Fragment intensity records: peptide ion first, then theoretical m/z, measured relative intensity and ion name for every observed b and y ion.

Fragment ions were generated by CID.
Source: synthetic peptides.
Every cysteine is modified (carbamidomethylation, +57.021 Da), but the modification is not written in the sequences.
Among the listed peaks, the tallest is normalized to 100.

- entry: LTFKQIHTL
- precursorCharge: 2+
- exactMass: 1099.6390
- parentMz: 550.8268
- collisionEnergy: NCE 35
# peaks
	[215.1390,12] (b2)
	[233.1496,20] (y2)
	[242.1499,1] (y4 2+)
	[306.1792,1] (y5 2+)
	[362.2074,1] (b3)
	[366.2262,1] (b6 2+)
	[370.2085,22] (y3)
	[370.2267,22] (y6 2+)
	[434.7556,89] (b7 2+)
	[443.7609,45] (y7 2+)
	[483.2926,5] (y4)
	[485.2794,100] (b8 2+)
	[490.3024,16] (b4)
	[494.2847,52] (y8 2+)
	[611.3511,13] (y5)
	[618.3610,7] (b5)
	[731.4450,27] (b6)
	[739.4461,16] (y6)
	[868.5040,44] (b7)
	[886.5145,25] (y7)
	[969.5516,1] (b8)
	[987.5622,2] (y8)

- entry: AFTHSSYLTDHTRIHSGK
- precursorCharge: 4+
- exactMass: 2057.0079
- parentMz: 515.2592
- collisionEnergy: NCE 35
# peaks
	[147.1128,1] (y1)
	[181.1079,1] (y5 3+)
	[204.1343,1] (y2)
	[219.1128,4] (b2)
	[229.1133,1] (b4 2+)
	[233.1416,1] (y6 3+)
	[266.8242,1] (y7 3+)
	[271.1583,1] (y5 2+)
	[291.1663,2] (y3)
	[312.5105,10] (y8 3+)
	[316.1454,1] (b6 2+)
	[320.1605,1] (b3)
	[349.2088,1] (y6 2+)
	[350.8528,2] (y9 3+)
	[384.5354,11] (y10 3+)
	[397.6770,2] (b7 2+)
	[399.7327,8] (y7 2+)
	[420.8596,1] (b11 3+)
	[422.2301,10] (y11 3+)
	[428.2252,3] (y4)
	[454.2191,5] (b8 2+)
	[454.5422,5] (b12 3+)
	[457.2194,5] (b4)
	[468.2621,14] (y8 2+)
	[476.5845,5] (y12 3+)
	[505.5952,16] (y13 3+)
	[506.5759,100] (b13 3+)
	[525.7756,5] (y9 2+)
	[534.6059,5] (y14 3+)
	[541.3093,1] (y5)
	[544.2514,2] (b5)
	[544.2706,2] (b14 3+)
	[562.2563,2] (b10 2+)
	[576.2994,60] (y10 2+)
	[580.2922,19] (y15 3+)
	[589.9569,2] (b15 3+)
	[613.9747,91] (y16 3+)
	[618.9676,2] (b16 3+)
	[631.2834,6] (b6)
	[632.8415,24] (y11 2+)
	[637.9747,9] (b17 3+)
	[662.9976,18] (y17 3+)
	[681.3097,1] (b12 2+)
	[697.4104,1] (y6)
	[714.3731,7] (y12 2+)
	[757.8892,4] (y13 2+)
	[759.3602,1] (b13 2+)
	[794.3468,6] (b7)
	[798.4581,1] (y7)
	[815.9023,1] (b14 2+)
	[869.9346,1] (y15 2+)
	[884.4317,1] (b15 2+)
	[907.4308,2] (b8)
	[935.5170,1] (y8)
	[956.4584,1] (b17 2+)
	[1008.4785,1] (b9)
	[1123.5055,1] (b10)

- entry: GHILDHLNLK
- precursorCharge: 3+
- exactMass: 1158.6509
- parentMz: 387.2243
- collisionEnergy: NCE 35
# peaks
	[147.1128,8] (y1)
	[195.0876,58] (b2)
	[211.1315,1] (b4 2+)
	[244.1656,2] (y4 2+)
	[260.1969,4] (y2)
	[268.6450,1] (b5 2+)
	[308.1717,20] (b3)
	[312.6950,34] (y5 2+)
	[337.1745,32] (b6 2+)
	[370.2085,18] (y6 2+)
	[374.2398,16] (y3)
	[393.7165,4] (b7 2+)
	[421.2558,3] (b4)
	[426.7505,27] (y7 2+)
	[450.7379,34] (b8 2+)
	[483.2926,100] (y8 2+)
	[487.3239,36] (y4)
	[507.2800,17] (b9 2+)
	[536.2827,17] (b5)
	[551.8220,1] (y9 2+)
	[624.3828,5] (y5)
	[673.3416,6] (b6)
	[739.4097,13] (y6)
	[786.4257,1] (b7)
	[852.4938,2] (y7)
	[900.4686,2] (b8)